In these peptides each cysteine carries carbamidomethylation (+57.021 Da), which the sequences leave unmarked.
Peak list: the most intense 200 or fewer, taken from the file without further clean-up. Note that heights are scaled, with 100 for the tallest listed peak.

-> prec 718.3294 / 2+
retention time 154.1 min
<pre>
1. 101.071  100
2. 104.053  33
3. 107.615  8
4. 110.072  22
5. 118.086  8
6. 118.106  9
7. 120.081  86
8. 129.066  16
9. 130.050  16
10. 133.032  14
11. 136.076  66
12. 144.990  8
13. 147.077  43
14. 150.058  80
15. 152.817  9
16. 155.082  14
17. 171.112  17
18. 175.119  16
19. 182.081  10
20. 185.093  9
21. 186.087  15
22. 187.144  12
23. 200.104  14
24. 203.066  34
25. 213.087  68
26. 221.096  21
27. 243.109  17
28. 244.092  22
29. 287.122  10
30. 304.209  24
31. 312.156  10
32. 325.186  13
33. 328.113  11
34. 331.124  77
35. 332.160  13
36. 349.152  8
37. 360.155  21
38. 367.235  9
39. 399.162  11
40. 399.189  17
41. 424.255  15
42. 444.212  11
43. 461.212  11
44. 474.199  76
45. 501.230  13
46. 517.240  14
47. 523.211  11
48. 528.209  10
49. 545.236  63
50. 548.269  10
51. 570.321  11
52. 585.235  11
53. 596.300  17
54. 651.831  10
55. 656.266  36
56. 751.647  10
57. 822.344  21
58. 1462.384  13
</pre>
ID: SDQIGLPDFNAGAM [0.99]
Mods: none | Formula: C61H94N16O22S | Precursor mass error: -0.5 ppm | Share of listed intensity explained: 50% | Source protein: Aminopeptidase N (ANPEP, P15144) | Residues: 341-354 | Taxon: Homo sapiens | Measured neutral mass: 1434.644 Da | Peptide ends: one end was not made by the enzyme | Order taken from the database: S1-D2, P7-N10, A11-G12
Fragment annotation:
101.071 immonium Q
104.053 immonium M
120.081 immonium F
150.058 y1
200.104 AGA internal
203.066 b2
221.096 y2
243.109 NAG internal
331.124 b3
349.152 y4
360.155 PDF internal
444.212 b4
474.199 PDFN internal
501.230 b5
545.236 PDFNA internal
596.300 b6-H2O
822.344 y8

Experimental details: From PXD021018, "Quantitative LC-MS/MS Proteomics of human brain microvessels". The sample was taken from Homo sapiens. Label-free quantitative proteomics of microvessels isolated from human brain samples to measure drug-metabolizing enzymes, transporters and other proteins for use in physiologically based pharmacokinetic models. The samples are individual donor brains. The sample: material: brain microvessels; extract: tryptic peptides (FASP). Proteins were proteolysed with trypsin. Measured on Q Exactive HF (HCD).